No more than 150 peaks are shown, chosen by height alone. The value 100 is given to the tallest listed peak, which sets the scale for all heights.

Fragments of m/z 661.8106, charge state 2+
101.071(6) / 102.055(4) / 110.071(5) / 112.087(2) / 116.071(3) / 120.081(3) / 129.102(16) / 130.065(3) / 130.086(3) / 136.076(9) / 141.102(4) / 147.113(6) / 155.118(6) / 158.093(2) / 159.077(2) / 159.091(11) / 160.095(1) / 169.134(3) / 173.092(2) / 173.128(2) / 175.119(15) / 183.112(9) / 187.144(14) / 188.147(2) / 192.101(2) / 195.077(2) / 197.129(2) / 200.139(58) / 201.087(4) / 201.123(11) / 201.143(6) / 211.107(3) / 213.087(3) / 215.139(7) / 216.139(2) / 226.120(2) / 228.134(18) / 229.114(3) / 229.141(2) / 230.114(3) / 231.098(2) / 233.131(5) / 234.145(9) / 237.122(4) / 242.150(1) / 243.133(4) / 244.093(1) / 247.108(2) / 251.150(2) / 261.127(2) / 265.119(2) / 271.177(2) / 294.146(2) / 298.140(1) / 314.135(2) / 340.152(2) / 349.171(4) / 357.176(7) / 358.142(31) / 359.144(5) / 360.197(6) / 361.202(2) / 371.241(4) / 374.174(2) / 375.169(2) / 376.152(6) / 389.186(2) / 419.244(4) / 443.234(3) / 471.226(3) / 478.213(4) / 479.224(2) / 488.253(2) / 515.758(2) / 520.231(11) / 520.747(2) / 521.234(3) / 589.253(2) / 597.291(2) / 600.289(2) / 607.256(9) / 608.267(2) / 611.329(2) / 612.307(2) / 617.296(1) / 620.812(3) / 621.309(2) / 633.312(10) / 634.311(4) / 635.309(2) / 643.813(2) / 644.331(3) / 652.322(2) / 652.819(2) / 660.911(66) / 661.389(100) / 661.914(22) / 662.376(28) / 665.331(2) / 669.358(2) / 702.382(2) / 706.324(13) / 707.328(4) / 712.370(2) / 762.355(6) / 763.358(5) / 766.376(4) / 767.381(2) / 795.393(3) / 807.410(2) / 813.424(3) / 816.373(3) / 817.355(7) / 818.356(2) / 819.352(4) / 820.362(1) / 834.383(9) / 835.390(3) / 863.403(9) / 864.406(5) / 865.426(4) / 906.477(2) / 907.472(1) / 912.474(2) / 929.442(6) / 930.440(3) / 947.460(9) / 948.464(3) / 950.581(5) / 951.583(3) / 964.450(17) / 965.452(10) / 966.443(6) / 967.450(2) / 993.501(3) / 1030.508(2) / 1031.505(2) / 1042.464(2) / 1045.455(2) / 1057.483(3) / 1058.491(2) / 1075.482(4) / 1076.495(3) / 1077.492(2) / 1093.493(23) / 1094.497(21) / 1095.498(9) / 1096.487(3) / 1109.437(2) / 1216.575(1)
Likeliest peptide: EVM[Oxidation]IQVEEDSK
Probability correct: 0.99
Modifications: oxidation on M3
Matched intensity: 20%
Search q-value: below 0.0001
From protein: Paramyosin (100114679, A0A7M7H8N9)
Protein positions: 778-788
Neutral mass: 1321.607 Da
Fragment matches: 147.113 = y(1), 234.145 = y(2), 349.171 = y(3), 478.213 = y(4), 607.256 = y(5), 706.324 = y(6), 834.383 = y(7), 947.460 = y(8), 597.291 = y(10)^2, 376.152 = b(3), 617.296 = b(5), 129.102 = y(1)-H2O, 130.086 = y(1)-NH3, 816.373 = y(7)-H2O, 817.355 = y(7)-NH3, 1030.508 = y(9)-CH4SO, 211.107 = b(2)-H2O, 358.142 = b(3)-H2O, 471.226 = b(4)-H2O, 102.055 = a(1), 201.123 = a(2), 389.186 = internal M[Oxidation]IQ, 488.253 = internal VM[Oxidation]IQ, 101.071 = imm. Q, 359.144 = b(3)-H2O 13C, 707.328 = y(6) 13C, 818.356 = y(7)-NH3 13C, 835.390 = y(7) 13C, 948.464 = y(8) 13C, 1031.505 = y(9)-CH4SO 13C
Probable co-eluting peptide: NIETTELC[Carbamidomethyl]GGAR [z=2] - 175.119 = y(1), 228.134 = b(2), 357.176 = b(3), 360.197 = y(4), 520.231 = y(5), 633.312 = y(6), 762.355 = y(7), 863.403 = y(8), 964.450 = y(9), 1093.493 = y(10)

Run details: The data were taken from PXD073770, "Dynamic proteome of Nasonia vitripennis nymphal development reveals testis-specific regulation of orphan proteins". Sample origin: Nasonia vitripennis. The sample was digested using trypsin. Data acquired on Q Exactive HF.